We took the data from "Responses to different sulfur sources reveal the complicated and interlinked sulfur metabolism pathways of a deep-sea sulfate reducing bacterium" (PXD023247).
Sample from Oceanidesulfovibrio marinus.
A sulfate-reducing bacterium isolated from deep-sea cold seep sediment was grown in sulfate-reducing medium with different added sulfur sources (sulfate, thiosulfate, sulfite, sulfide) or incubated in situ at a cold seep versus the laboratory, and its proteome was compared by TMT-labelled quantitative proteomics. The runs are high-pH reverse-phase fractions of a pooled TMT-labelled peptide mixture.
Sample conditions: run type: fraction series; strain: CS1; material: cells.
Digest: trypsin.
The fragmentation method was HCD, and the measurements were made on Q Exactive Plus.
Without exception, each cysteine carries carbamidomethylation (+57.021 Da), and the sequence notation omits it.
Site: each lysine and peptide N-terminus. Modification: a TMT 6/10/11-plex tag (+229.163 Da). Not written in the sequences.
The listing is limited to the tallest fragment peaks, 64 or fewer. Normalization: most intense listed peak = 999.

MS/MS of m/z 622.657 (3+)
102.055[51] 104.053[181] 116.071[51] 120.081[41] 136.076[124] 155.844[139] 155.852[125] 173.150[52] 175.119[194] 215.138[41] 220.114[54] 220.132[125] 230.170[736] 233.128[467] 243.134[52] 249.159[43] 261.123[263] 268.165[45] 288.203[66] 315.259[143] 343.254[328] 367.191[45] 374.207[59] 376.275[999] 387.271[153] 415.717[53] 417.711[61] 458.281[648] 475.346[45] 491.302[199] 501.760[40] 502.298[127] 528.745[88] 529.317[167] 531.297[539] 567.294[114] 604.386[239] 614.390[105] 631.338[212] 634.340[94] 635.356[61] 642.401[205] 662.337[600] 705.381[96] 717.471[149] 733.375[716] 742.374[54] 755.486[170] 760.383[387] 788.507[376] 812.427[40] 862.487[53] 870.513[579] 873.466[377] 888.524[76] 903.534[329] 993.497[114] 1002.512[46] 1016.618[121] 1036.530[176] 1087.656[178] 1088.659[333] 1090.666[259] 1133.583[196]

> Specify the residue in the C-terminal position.
R (arginine).

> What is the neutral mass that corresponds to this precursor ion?
First m/z − 1.00728, then × 3: 1864.949 Da.

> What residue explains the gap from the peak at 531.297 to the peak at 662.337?
Between the peaks lies a gap of 131.040, matching methionine (M), for which the residue mass is 131.040.

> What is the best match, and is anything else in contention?
1. ATEMAPYLEEDVLR (confident)

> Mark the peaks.
175.119: y1
288.203: y2
387.271: y3
502.298: y4
631.338: y5
760.383: y6
873.466: y7
1036.530: y8
1133.583: y9
567.294: y9++
531.297: b3
662.337: b4
733.375: b5
993.497: b7
742.374: y6-H2O
634.340: a4
705.381: a5
374.207: internal PYL
102.055: immonium E
104.053: immonium M
136.076: immonium Y
230.170: cleaved tag

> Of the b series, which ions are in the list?
b3, b4, b5 and b7.